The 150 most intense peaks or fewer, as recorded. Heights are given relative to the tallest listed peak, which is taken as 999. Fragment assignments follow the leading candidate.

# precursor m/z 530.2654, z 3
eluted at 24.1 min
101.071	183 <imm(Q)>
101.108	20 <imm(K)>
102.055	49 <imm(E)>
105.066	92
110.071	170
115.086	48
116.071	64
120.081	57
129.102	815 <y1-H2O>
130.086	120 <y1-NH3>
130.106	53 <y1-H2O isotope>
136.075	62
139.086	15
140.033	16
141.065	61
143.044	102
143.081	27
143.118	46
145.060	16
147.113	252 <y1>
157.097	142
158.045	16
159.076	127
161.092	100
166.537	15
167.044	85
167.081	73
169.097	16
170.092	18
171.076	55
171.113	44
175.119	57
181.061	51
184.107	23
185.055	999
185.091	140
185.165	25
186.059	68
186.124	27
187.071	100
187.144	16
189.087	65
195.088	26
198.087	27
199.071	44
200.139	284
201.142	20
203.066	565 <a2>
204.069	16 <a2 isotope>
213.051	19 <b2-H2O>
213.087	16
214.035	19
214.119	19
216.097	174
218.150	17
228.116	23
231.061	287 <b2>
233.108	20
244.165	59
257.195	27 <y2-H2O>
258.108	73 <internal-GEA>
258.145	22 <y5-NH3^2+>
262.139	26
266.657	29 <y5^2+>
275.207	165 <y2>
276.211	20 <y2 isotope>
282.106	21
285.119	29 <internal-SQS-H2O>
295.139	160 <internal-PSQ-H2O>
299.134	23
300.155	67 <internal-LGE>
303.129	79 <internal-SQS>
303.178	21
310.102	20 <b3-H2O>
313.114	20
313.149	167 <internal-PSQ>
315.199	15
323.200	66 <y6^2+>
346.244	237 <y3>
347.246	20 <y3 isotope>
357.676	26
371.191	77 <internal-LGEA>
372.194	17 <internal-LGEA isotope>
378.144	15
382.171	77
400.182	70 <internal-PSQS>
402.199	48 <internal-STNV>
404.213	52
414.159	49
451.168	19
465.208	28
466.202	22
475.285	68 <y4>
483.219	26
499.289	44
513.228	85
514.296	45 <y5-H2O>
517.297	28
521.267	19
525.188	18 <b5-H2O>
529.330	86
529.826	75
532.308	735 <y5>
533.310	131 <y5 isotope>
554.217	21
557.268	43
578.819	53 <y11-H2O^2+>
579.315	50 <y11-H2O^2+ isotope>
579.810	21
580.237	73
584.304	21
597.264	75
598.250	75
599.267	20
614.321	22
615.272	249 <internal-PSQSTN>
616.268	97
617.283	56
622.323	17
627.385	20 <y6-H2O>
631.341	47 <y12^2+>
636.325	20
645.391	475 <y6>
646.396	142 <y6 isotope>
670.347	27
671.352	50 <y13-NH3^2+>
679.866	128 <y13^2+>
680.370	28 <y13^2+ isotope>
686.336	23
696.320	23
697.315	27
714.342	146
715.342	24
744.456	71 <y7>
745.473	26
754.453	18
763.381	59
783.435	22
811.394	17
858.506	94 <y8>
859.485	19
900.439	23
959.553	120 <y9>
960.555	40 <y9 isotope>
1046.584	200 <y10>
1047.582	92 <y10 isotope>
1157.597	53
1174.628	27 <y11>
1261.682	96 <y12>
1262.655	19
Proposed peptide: DDPSQSTNVLGEAKK - very high
Formula: C65H109N19O27
Monoisotopic mass: 1587.7740 Da
Error: +0.2 ppm
Cleavages seen: 13 of 14
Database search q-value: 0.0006
Source protein: Immunoglobulin G-binding protein A (spa, P38507)
Order not shown by the fragments: none

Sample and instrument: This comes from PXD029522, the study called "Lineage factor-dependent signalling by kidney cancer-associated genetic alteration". Species sampled: Homo sapiens. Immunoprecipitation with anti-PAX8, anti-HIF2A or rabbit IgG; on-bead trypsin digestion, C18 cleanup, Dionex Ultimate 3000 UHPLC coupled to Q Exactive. Sample details: material: cells; health: clear cell renal cell carcinoma; treatment: rabbit IgG control pull-down. The peptides come from proteins digested with trypsin. Instrument: Q Exactive, HCD.